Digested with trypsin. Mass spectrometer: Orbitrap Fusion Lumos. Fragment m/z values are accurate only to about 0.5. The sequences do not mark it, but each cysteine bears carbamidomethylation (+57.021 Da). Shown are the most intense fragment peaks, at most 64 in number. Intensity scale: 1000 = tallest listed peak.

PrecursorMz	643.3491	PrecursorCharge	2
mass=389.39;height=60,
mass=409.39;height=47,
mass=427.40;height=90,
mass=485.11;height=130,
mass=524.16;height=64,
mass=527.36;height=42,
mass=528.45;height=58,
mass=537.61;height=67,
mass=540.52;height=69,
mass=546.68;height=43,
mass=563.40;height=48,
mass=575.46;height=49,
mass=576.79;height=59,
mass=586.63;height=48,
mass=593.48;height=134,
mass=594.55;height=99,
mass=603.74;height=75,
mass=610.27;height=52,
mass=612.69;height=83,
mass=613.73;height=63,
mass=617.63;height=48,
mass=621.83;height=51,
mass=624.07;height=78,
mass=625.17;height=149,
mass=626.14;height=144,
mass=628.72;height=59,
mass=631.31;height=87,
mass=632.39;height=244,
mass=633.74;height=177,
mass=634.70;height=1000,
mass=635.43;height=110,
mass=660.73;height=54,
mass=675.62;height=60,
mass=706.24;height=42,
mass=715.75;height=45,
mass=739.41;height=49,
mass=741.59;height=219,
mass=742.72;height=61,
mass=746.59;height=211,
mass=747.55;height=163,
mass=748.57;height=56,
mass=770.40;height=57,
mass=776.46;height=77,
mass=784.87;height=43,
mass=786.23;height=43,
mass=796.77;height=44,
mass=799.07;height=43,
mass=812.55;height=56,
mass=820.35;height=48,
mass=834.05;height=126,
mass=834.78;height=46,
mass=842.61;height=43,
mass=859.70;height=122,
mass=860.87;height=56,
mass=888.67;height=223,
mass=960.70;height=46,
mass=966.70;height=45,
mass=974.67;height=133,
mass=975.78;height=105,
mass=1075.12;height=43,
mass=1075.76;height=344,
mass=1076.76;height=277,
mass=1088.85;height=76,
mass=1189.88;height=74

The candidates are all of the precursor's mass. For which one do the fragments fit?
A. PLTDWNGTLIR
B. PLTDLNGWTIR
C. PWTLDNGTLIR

Answer: B

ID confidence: confident
Interpreted peaks:
389.39,y3
409.39,b4-18
427.40,b4
540.52,b5
575.46,y4
632.39,y5
634.70,p-18^2
746.59,y6
842.61,y7-17
859.70,y7
860.87,y7 M+1
974.67,y8
975.78,y8 M+1
1075.76,y9
1076.76,y9 M+1